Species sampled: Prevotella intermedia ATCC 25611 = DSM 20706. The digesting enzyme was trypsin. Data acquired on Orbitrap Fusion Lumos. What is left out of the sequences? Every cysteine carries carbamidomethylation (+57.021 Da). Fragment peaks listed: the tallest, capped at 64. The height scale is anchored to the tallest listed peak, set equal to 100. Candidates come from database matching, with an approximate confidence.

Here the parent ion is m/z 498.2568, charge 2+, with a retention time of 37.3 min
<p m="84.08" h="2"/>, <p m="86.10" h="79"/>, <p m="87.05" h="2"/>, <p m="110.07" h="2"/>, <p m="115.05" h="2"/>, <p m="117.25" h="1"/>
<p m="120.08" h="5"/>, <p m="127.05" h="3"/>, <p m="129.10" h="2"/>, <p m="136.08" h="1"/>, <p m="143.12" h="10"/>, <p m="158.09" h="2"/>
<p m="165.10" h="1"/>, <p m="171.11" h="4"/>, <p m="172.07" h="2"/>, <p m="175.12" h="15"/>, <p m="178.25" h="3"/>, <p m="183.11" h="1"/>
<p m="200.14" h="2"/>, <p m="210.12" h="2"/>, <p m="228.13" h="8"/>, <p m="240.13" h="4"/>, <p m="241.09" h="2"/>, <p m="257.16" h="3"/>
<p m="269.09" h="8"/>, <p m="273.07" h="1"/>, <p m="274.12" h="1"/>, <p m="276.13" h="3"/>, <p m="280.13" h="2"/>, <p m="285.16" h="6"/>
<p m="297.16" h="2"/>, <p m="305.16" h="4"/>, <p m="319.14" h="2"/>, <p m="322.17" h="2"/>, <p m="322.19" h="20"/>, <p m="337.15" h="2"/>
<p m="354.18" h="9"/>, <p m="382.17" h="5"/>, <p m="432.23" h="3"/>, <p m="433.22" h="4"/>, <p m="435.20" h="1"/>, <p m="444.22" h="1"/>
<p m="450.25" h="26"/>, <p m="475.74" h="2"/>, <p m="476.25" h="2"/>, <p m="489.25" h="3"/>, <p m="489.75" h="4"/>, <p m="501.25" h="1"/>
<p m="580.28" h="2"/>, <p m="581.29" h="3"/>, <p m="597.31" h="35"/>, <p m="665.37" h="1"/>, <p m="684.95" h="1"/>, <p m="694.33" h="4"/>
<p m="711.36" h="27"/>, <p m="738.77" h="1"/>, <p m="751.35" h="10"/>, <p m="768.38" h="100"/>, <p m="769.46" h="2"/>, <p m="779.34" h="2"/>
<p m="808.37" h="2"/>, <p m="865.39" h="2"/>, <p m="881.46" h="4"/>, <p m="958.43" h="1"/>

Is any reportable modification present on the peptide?
No, nothing to report.

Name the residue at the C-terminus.
Arginine, i.e. R.

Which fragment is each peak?
86.10 imm L/I; 87.05 a2; 115.05 b2; 120.08 imm F; 143.12 GL-CO internal; 158.09 y1-NH3; 171.11 GL internal; 172.07 GN internal; 175.12 y1; 200.14 a3; 210.12 b3-H2O; 228.13 b3; 257.16 a4; 276.13 FQ internal; 285.16 b4; 305.16 y2-NH3; 319.14 GNF internal; 322.19 y2; 382.17 b5-NH3; 432.23 y3-H2O; 433.22 y3-NH3; 450.25 y3; 489.25 p-H2O++; 580.28 y4-NH3; 597.31 y4; 694.33 y5-NH3; 711.36 y5; 751.35 y6-NH3; 768.38 y6; 881.46 y7

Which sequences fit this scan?
1. GGLGNFQFR (confidence 0.99)

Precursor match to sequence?
Using the theoretical m/z of 498.2565, one obtains an error of +0.6 ppm.

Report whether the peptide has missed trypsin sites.
Zero.